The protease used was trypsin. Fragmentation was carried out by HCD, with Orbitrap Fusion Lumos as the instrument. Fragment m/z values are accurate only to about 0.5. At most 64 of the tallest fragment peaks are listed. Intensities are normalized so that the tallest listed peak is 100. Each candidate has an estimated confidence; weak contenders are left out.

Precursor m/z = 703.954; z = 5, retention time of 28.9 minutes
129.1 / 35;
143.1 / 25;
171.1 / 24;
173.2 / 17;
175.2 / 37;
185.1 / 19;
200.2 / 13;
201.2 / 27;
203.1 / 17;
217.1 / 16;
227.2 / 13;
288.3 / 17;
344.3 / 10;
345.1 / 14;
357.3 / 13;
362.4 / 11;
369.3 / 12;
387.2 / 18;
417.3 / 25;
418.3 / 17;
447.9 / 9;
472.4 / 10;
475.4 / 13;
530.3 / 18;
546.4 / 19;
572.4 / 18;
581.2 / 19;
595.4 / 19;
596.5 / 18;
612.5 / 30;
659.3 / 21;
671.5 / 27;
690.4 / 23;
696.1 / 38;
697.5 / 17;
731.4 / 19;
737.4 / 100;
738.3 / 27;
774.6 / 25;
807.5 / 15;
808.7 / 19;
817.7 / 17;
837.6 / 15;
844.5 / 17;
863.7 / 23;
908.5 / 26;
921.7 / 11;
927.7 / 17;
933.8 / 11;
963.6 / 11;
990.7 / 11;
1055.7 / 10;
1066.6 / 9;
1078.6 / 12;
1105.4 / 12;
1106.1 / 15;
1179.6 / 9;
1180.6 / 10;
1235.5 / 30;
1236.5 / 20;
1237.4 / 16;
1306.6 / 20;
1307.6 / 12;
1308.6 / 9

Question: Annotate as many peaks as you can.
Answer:
| m/z | ion |
|---|---|
| 175.2 | y1 |
| 387.2 | y3 |
| 595.4 | y5 |
| 1066.6 | y9 |
| 837.6 | y15^2 |
| 1105.4 | y21^2 |
| 129.1 | b2 |
| 143.1 | b3^2 |
| 737.4 | b7 |
| 963.6 | b9 |
| 1179.6 | b11 |
| 990.7 | b19^2 |
| 690.4 | y6-H2O |
| 369.3 | b7^2 or y3-H2O |
| 738.3 | b7 13C |

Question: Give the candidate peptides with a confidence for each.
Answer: AGRPEPEPESEQPAGRGPHGQGEVTEQLAHLVR
Match probability: 99%

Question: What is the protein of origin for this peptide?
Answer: ubiquitinyl hydrolase 1 (Usp31, E9Q6Y8), residues 158 to 190.

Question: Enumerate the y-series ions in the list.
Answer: y1, y3, y5, y9, y15 and y21.

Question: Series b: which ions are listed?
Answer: b2, b3, b7, b9, b11 and b19.